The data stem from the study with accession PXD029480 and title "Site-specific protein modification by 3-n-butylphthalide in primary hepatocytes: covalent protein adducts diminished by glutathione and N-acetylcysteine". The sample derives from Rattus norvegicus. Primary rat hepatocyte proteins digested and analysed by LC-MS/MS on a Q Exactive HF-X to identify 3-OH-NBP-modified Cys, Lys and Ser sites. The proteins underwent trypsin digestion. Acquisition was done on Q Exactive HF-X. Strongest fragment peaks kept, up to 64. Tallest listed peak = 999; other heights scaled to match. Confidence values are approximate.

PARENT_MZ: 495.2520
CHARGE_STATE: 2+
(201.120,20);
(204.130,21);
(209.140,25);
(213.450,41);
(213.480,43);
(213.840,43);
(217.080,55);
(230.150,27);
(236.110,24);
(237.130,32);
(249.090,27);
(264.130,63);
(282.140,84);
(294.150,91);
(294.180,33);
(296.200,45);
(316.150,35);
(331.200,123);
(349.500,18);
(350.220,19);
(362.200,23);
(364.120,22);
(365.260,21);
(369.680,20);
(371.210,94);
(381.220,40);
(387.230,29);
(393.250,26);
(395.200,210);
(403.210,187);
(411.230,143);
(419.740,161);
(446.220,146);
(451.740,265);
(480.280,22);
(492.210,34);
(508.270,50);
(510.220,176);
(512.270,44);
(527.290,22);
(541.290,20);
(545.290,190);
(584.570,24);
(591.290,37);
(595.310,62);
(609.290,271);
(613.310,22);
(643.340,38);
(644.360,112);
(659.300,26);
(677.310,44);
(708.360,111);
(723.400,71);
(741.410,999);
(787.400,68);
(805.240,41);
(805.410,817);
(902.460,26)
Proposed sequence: SPPVVDTM(+15.99)K
Match probability: 0.99
Modified residues: oxidation on M8
Calculated mass: 988.4899 Da
Error: -0.5 ppm
Share of listed intensity explained: 81%
Bonds covered: 7 of 8
Measured neutral mass: 988.489 Da
Peptide ends: one end was not made by the enzyme
Fragment assignments:
741.410: y7-CH4SO
805.410: y7
609.290: y5
451.740: y8 2+
395.200: y3
545.290: y5-CH4SO
403.210: y7 2+
510.220: y4
419.740: y8-CH4SO 2+
331.200: y3-CH4SO
644.360: y6-CH4SO
708.360: y6
371.210: y7-CH4SO 2+
294.150: y2
282.140: b3
787.400: y7-H2O
264.130: b3-H2O
595.310: b6
217.080: DT internal
512.270: PVVDT internal
381.220: b4
591.290: y5-H2O
316.150: VDT internal
492.210: y4-H2O
294.180: PPV internal
230.150: y2-CH4SO
249.090: TM(+15.99) internal
393.250: PPVV internal
902.460: y8
364.120: DTM(+15.99) internal
480.280: b5